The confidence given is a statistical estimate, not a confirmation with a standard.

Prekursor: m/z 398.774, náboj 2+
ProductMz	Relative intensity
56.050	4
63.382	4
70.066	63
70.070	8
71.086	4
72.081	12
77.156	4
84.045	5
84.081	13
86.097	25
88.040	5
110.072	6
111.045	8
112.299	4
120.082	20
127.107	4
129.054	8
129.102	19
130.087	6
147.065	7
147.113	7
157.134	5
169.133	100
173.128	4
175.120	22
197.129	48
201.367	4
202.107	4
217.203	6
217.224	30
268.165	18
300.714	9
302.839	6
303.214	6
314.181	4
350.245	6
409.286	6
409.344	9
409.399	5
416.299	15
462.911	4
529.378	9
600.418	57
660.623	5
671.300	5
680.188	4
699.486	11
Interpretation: PVAILKR, 99%
Modified residues: none; Chemical formula: C37H69N11O8; Monoisotopic mass: 795.5331 Da; Matched intensity: 65%; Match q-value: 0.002; Protein: Ribosome-binding protein 1 (Rrbp1, Q99PL5); Protein's organism: Mus musculus; Residues whose order the peaks leave open: none
Labelled peaks: a2 (169.133) | imm P (70.066) | y5 (600.418) | b2 (197.129) | imm L/I (86.097) | y1 (175.120) | b3 (268.165) | y3 (416.299) | imm K-NH3 (84.081) | imm V (72.081) | y6 (699.486) | y5++ (300.714) | y4 (529.378) | y6++ (350.245) | y2 (303.214)

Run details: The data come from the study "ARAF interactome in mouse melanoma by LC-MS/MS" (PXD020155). Source species: Mus musculus. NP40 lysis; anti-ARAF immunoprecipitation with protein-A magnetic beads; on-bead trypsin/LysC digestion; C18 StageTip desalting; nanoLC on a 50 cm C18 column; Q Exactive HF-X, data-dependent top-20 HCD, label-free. The protein sample was treated with trypsin for digestion. Instrument: Q Exactive HF-X; fragmentation: HCD.